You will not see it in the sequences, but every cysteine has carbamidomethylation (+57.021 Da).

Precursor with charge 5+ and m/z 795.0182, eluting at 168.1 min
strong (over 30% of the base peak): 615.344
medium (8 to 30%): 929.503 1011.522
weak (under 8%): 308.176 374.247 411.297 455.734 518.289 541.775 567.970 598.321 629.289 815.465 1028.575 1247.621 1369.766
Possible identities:
  NAKEADVSLTAFVLIALQEARDICEGQVNSLPGSINK (possible)
Identified fragments: 308.176 = y6++, 411.297 = int LIAL, 455.734 = b9-H2O++, 518.289 = y5, 541.775 = b11-H2O++, 598.321 = y6-NH3, 615.344 = y6, 629.289 = b6, 815.465 = y8, 929.503 = y9, 1011.522 = b10-H2O, 1028.575 = y10, 1247.621 = b12

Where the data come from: The peptides come from proteins digested with trypsin. Spectrometer: Q Exactive Plus.